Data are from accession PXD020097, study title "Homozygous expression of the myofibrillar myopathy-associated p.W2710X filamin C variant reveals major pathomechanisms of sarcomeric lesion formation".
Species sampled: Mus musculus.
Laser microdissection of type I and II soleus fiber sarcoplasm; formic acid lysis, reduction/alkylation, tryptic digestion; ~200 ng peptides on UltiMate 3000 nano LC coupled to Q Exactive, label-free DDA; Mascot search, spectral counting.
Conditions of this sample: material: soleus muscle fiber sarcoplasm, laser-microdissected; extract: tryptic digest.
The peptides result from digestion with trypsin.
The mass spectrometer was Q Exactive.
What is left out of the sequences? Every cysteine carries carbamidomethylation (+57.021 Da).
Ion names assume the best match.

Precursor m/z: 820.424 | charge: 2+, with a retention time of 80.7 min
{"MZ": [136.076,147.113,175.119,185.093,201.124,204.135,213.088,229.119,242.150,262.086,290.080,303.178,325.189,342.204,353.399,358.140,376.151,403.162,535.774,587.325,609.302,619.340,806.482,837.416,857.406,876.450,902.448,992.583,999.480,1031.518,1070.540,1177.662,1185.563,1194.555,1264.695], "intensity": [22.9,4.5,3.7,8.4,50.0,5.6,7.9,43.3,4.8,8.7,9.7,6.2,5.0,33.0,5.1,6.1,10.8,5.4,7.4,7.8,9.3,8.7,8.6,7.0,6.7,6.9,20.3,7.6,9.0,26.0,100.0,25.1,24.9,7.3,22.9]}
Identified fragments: y1 +R 175.119 | y2 +Q 303.178 | y4 +K[Formyl]Q 587.325 | y6 +WE 902.448 | y8 +PA 1070.540 | y8++ 535.774 | y9 +D 1185.563 | b2 +DL 229.119 | b3 +L 342.204 | a2 201.124 | DP-CO internal 185.093 | DP internal 213.088
Best candidate: DLLLDPAWEK[Formyl]QQR
Assignment confidence: 90%
Theoretical neutral mass: 1638.8366 Da | Share of listed intensity explained: 57% | Bonds covered: 8 of 12 | Residues whose order the peaks leave open: D1-L2, P6-A7, W8-E9, K10-Q11